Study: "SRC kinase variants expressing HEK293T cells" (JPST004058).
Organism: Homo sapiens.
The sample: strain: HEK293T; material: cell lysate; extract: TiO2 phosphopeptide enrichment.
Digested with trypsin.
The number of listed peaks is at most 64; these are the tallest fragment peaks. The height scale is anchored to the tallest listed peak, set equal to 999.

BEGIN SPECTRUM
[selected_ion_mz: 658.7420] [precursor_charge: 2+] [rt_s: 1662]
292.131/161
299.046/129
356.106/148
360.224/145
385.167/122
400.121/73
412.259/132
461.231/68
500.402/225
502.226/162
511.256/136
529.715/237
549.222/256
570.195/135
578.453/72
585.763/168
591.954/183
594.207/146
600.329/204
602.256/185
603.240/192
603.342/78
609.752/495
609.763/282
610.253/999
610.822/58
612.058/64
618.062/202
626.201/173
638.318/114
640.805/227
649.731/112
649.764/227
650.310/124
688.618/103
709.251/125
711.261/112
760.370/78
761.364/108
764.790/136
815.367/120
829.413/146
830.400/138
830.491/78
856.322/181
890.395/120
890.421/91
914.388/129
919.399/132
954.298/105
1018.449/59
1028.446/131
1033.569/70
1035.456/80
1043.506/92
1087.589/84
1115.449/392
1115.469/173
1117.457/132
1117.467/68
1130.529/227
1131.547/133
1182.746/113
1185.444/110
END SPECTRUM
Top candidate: MS[Phospho]EESYFESK
Confidence: weak, 40%
Other contenders: MSEES[Phospho]YFESK, very weak, 25%; MSEESYFES[Phospho]K, very weak, 15%; MSEESY[Phospho]FESK, very weak, 5%
Localization is not certain.
Organism: Homo sapiens | Precursor neutral mass: 1315.469 Da
Assignments for the first candidate: 1018.449 [y8], 1185.444 [y9], 299.046 [b2], 954.298 [b7], 709.251 [b6-H3PO4], 856.322 [b7-H3PO4], 609.752 [precursor-H3PO4^2], 649.731 [precursor-H2O^2]